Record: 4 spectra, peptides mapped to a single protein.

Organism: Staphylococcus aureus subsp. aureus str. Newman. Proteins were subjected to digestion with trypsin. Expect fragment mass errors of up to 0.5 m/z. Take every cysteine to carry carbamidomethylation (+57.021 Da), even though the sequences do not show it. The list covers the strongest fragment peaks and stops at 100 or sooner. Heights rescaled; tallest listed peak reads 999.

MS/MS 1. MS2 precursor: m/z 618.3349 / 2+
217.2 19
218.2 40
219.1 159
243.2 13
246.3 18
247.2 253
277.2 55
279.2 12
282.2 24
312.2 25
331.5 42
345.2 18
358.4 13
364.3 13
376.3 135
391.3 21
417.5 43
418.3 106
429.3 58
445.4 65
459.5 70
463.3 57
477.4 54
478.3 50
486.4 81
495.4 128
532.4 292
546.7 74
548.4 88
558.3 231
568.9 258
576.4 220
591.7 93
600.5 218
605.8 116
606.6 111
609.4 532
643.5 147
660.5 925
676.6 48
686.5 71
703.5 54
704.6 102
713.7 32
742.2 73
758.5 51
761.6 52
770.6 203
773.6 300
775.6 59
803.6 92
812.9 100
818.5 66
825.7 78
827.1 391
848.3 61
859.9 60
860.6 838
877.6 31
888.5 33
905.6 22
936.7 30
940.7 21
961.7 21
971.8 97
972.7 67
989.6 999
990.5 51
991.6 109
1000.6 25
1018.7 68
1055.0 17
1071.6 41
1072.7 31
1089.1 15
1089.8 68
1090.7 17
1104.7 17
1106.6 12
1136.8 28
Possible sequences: {"VFESIQNSLAK": "almost certain, 99%"}
Fragment ions: 218.2 (y2), 331.5 (y3), 418.3 (y4), 532.4 (y5), 660.5 (y6), 773.6 (y7), 860.6 (y8), 989.6 (y9), 495.4 (y9^2), 1136.8 (y10), 568.9 (y10^2), 247.2 (b2), 376.3 (b3), 463.3 (b4), 576.4 (b5), 818.5 (b7), 905.6 (b8), 1018.7 (b9), 643.5 (y6-NH3), 486.4 (y9-H2O^2), 445.4 (b4-H2O), 558.3 (b5-H2O), 686.5 (b6-H2O), 888.5 (b8-NH3), 1000.6 (b9-H2O), 1071.6 (b10-H2O), 219.1 (a2), 609.4 (prec-H2O^2), 990.5 (y9 M+1)

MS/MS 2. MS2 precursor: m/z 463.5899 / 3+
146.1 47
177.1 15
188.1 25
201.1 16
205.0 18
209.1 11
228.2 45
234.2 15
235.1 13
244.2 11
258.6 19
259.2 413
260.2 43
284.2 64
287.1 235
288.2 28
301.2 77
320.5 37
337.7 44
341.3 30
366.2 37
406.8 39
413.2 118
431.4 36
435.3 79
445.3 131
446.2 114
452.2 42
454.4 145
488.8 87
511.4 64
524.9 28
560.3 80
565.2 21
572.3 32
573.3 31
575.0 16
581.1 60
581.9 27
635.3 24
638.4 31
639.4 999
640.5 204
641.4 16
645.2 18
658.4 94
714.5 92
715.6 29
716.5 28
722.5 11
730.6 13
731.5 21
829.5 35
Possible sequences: {"VQLIGFGNFEVR(+10)": "almost certain, 99%"}
Fragment ions: 284.2 (y2), 413.2 (y3), 560.3 (y4), 337.7 (y5^2), 731.5 (y6), 366.2 (y6^2), 524.9 (y9^2), 228.2 (b2), 341.3 (b3), 454.4 (b4), 511.4 (b5), 658.4 (b6), 829.5 (b8), 488.8 (b9^2)

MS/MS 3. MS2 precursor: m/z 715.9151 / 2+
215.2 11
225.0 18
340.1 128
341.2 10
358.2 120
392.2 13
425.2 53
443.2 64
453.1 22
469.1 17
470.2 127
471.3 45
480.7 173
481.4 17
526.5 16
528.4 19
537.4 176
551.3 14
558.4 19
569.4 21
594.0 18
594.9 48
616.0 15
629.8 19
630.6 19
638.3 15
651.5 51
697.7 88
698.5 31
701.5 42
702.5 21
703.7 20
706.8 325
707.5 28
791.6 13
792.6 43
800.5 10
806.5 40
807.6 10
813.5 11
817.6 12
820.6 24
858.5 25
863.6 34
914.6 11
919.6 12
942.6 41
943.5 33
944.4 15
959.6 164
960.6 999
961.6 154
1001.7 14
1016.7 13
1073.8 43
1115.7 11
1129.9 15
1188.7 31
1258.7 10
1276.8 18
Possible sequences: {"EIDIPASK(+8)VPAFK(+8)": "almost certain, 99%"}
Fragment ions: 470.2 (y4), 569.4 (y5), 792.6 (y7), 863.6 (y8), 960.6 (y9), 480.7 (y9^2), 1073.8 (y10), 537.4 (y10^2), 1188.7 (y11), 594.9 (y11^2), 651.5 (y12^2), 358.2 (b3), 471.3 (b4), 961.6 (b9), 1276.8 (b12), 942.6 (y9-H2O), 340.1 (b3-H2O), 443.2 (a4), 706.8 (prec-H2O^2)

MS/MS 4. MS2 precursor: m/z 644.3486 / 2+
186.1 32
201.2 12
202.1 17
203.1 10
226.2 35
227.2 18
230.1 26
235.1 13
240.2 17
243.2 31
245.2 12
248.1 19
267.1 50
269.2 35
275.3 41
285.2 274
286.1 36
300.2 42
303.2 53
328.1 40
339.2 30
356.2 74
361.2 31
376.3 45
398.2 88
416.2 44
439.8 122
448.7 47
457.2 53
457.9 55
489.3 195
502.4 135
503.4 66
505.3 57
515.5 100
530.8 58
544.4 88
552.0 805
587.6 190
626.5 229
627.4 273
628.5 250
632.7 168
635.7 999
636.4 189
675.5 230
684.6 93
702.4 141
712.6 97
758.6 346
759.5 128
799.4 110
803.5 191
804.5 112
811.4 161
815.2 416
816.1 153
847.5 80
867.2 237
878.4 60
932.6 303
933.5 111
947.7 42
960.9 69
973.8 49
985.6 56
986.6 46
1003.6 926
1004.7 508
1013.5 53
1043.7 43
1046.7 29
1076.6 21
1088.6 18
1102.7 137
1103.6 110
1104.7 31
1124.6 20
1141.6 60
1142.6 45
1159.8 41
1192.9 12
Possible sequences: {"NAVAEQADLTKK": "almost certain, 99%"}
Fragment ions: 275.3 (y2), 376.3 (y3), 489.3 (y4), 675.5 (y6), 803.5 (y7), 932.6 (y8), 1003.6 (y9), 502.4 (y9^2), 1102.7 (y10), 552.0 (y10^2), 587.6 (y11^2), 186.1 (b2), 285.2 (b3), 356.2 (b4), 799.4 (b8), 1013.5 (b10), 1141.6 (b11), 267.1 (b3-H2O), 339.2 (b4-NH3), 1124.6 (b11-NH3), 635.7 (prec-H2O^2), 804.5 (y7 M+1), 933.5 (y8 M+1), 1004.7 (y9 M+1), 1103.6 (y10 M+1), 1142.6 (b11 M+1)

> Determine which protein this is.
DNA-binding protein HU (hup, Q99U17).

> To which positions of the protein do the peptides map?
NAVAEQADLTKK (8-19), VFESIQNSLAK (28-38), VQLIGFGNFEVR (42-53), EIDIPASKVPAFK (68-80).

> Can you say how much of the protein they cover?
covered=48; length=90 residues; coverage=53%